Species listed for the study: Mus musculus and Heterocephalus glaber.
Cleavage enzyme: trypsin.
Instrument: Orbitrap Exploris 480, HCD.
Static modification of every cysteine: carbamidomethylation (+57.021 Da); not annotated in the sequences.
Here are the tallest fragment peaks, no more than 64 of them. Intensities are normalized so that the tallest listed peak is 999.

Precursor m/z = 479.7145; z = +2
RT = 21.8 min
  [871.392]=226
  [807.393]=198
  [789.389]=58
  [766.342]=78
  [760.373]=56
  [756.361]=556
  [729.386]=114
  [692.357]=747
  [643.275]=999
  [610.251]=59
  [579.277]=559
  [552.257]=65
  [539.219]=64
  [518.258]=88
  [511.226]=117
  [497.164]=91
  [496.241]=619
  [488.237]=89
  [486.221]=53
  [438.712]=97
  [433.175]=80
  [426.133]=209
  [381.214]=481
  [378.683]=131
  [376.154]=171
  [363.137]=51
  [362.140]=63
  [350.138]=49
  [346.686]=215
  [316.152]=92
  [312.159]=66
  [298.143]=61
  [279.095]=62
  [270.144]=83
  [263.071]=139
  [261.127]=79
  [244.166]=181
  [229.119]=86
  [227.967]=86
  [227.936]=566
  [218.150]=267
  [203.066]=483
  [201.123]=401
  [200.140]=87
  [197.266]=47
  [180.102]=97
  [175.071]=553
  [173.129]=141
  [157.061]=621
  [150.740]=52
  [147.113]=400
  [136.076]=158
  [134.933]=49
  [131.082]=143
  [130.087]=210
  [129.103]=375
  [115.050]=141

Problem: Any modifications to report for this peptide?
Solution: The answer is yes: oxidation on M4.

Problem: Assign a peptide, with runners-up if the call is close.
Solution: SDLM[+15.9949]DYAK
Reliability: 99%

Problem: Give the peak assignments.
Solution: y5 at 643.28; y6-CH4SO at 692.36; y4 at 496.24; y5-CH4SO at 579.28; y6 at 756.36; a2 at 175.07; b2 at 203.07; y3 at 381.21; y2-NH3 at 201.12; y1 at 147.11; y1-H2O at 129.10; y2 at 218.15; y7 at 871.39; y6-CH4SO^2 at 346.69; y1-NH3 at 130.09; internal-M[+15.9949]DY at 426.13; y7-CH4SO at 807.39; internal-DLM[+15.9949] at 376.15; imm Y at 136.08; internal-M[+15.9949]D at 263.07; y6^2 at 378.68; b3 at 316.15; y2-H2O at 200.14; internal-DL at 229.12; internal-LM[+15.9949] at 261.13; internal-LM[+15.9949]DY at 539.22; internal-DY at 279.10; b3-H2O at 298.14; internal-DYA at 350.14

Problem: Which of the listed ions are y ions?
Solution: y1, y2, y3, y4, y5, y6 and y7.